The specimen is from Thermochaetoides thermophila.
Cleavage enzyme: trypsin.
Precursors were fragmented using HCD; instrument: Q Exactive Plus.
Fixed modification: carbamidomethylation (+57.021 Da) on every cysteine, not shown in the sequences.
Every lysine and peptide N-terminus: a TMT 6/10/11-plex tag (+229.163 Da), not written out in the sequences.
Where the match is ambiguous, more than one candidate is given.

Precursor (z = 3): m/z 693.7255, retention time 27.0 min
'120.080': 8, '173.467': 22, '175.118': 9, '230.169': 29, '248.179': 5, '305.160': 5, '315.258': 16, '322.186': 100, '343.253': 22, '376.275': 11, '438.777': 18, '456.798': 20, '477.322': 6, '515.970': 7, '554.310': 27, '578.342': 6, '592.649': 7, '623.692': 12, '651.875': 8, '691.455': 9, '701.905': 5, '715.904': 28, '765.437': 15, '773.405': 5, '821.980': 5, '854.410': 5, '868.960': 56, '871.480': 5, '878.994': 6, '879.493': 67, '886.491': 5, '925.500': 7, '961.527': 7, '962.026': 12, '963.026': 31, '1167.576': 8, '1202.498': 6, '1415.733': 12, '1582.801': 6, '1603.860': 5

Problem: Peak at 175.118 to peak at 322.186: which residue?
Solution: Measured gap 147.068 versus residue mass 147.068: a match to phenylalanine (F).

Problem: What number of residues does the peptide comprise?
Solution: It has 13 residues.

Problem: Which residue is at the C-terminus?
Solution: Arginine (R).

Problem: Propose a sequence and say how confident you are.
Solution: IPKDENFQVLDFR
P(correct): 99%
Not ruled out: n/a

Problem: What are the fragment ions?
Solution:
175.12 → y1 +R
322.19 → y2 +F
1167.58 → y9
868.96 → y12^2 +PKD
343.25 → b1 +I
456.80 → b4^2 +PKD
578.34 → b6^2 +EN
651.88 → b7^2 +F
715.90 → b8^2 +Q
765.44 → b9^2 +V
821.98 → b10^2 +L
879.49 → b11^2 +D
305.16 → y2-17
315.26 → a1
120.08 → Imm-F
230.17 → cleaved tag

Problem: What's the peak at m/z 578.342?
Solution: The peak at m/z 578.342 is the ion b6^2, which here means the first 6 residues (IPKDEN), charge 2+.